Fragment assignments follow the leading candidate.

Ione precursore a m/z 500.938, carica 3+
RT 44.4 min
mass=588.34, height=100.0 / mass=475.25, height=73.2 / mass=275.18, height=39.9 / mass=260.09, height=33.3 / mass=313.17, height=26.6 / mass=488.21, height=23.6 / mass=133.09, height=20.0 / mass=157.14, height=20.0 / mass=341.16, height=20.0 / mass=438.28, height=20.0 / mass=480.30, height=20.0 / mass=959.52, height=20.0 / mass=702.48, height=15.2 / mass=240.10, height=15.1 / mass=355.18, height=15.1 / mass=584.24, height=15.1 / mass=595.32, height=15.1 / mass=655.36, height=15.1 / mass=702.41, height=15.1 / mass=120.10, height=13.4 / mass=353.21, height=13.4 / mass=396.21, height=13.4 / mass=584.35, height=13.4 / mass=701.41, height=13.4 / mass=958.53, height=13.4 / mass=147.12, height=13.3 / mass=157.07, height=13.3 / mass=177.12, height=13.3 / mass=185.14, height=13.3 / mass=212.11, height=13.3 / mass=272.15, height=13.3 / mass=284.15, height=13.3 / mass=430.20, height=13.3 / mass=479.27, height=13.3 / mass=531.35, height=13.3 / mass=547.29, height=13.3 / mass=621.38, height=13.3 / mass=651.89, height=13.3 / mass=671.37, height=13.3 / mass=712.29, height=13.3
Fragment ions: y(3) +GAK at 275.18; y(5) +AE at 475.25; y(6) +I at 588.34; y(7) +L at 701.41; y(9) +EQ at 958.53; b(2) +AI at 185.14; b(3) +S at 272.15; a(2) at 157.14; SDG internal at 260.09
Hits: {"AISDGVEQLIAEGAK": "99%"}
Mods: none | Chemical formula: C64H109N17O24 | Share of listed intensity explained: 40% | Neutral mass: 1499.792 Da

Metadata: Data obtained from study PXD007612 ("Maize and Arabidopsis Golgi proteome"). Species listed for the study: Arabidopsis thaliana and Zea mays. Proteolysis: trypsin. The spectra were recorded on TripleTOF 5600.